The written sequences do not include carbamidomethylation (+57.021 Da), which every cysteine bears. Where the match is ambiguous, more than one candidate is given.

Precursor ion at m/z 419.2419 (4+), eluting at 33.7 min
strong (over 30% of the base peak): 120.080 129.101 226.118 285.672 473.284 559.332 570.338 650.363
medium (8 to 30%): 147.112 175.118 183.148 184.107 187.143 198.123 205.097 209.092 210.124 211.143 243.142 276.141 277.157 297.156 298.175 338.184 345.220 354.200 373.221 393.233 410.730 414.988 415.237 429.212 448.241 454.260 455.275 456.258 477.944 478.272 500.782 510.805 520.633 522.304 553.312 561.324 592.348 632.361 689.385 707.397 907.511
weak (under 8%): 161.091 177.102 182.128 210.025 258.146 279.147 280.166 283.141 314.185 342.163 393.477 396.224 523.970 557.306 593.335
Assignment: NKADKPLSIHPQGIR
Probability: 99%
Calculated monoisotopic mass: 1672.9373 Da | Precursor error: +0.7 ppm | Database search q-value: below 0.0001 | Organism: Homo sapiens | Stretches of unproven order: S8-I9, G13-I14
Peak assignments:
175.118	y1
183.148	int. PL-CO
211.143	int. PL
226.118	b2-NH3
243.142	b2
277.157	y5-NH3(2+)
280.166	int. PLS-H2O
283.141	int. PQG
285.672	y5(2+)
297.156	b3-NH3
298.175	int. PLS
314.185	b3
338.184	int. SIH
345.220	y3
354.200	y6(2+)
373.221	y10(3+)
396.224	int. PQGI
414.988	precursor-NH3(4+)
415.237	precursor-NH3(4+)+i
429.212	b4
454.260	y8(2+)
455.275	y4-H2O
456.258	y4-NH3
473.284	y4
477.944	y13(3+)
510.805	y9(2+)
520.633	y14(3+)
553.312	y5-NH3
557.306	b5
559.332	y10(2+)
570.338	y5
707.397	y6
907.511	y8
Another precursor seems to contribute: FGALTAEK (2+), giving y1 147.112, b2 205.097, y4 448.241, y5 561.324, y6 632.361, y7 689.385

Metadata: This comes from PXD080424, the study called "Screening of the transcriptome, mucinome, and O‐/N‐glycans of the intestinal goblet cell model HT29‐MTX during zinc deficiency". The sample comes from Homo sapiens. Proteins were proteolysed with trypsin. Data were collected with HCD fragmentation on Orbitrap Eclipse.